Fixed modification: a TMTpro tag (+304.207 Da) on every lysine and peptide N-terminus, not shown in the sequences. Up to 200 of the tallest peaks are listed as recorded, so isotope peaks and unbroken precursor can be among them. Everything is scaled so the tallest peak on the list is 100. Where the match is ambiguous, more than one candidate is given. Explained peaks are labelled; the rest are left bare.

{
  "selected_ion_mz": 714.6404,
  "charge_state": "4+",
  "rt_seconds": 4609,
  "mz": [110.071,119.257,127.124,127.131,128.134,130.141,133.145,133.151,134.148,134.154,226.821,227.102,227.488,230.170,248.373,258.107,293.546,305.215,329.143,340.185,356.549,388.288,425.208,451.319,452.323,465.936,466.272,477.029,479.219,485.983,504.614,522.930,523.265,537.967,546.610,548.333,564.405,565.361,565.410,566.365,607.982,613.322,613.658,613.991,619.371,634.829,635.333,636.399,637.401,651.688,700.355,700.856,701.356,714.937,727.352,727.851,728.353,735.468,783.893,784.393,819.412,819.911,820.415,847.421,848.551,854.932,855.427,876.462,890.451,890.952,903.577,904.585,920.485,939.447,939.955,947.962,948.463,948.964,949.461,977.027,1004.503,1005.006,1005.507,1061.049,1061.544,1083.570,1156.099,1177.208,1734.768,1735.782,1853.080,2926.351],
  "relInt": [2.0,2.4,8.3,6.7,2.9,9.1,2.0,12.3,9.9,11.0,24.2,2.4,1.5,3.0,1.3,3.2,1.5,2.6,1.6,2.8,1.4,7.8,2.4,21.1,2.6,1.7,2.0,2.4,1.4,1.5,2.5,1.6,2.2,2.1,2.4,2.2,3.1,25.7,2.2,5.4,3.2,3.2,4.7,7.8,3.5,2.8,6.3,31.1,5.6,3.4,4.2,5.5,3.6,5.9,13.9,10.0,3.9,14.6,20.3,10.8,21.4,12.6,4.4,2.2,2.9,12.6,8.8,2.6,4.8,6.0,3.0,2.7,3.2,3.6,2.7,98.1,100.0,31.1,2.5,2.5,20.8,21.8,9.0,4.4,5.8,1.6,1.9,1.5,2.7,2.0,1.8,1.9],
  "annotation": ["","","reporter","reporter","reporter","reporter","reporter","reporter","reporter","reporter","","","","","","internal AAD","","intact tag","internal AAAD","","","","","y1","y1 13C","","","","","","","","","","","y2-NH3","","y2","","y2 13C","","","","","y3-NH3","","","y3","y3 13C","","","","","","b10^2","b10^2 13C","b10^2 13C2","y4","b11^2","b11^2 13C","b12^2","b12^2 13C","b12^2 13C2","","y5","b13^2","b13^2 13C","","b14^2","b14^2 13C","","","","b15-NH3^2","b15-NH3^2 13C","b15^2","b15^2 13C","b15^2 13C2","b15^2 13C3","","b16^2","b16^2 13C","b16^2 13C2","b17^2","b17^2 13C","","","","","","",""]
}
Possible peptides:
1. SASNENFRDQLAAADIIVANK 99%
Monoisotopic mass: 2854.5434 Da
Share of listed intensity explained: 80%
Bond coverage: 11 of 20
Residues the ladder does not order: S1-Q10

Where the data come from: The peptides result from digestion with trypsin. Instrument of acquisition: Orbitrap Fusion Lumos.